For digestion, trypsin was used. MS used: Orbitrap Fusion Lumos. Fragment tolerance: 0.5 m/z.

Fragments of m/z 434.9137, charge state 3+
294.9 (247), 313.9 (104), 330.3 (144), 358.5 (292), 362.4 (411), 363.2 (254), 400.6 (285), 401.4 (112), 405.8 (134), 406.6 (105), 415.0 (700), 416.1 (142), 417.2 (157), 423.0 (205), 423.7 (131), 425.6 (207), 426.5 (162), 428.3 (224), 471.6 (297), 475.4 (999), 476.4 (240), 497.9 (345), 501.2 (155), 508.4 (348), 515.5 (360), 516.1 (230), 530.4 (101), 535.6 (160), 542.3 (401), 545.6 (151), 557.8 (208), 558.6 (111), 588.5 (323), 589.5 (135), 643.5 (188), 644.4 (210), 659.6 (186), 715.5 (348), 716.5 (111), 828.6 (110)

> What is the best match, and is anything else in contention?
GKLDTEALLQSK
Chance of being right: 0.99

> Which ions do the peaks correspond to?
362.4 → y3
475.4 → y4
588.5 → y5
294.9 → y5 2+
659.6 → y6
330.3 → y6 2+
515.5 → b5
644.4 → b6
715.5 → b7
358.5 → b7 2+
828.6 → b8
415.0 → b8 2+
471.6 → b9 2+
535.6 → b10 2+
313.9 → b6-H2O 2+
476.4 → y4 13C
589.5 → y5 13C
716.5 → b7 13C

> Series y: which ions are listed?
y3, y4, y5 and y6.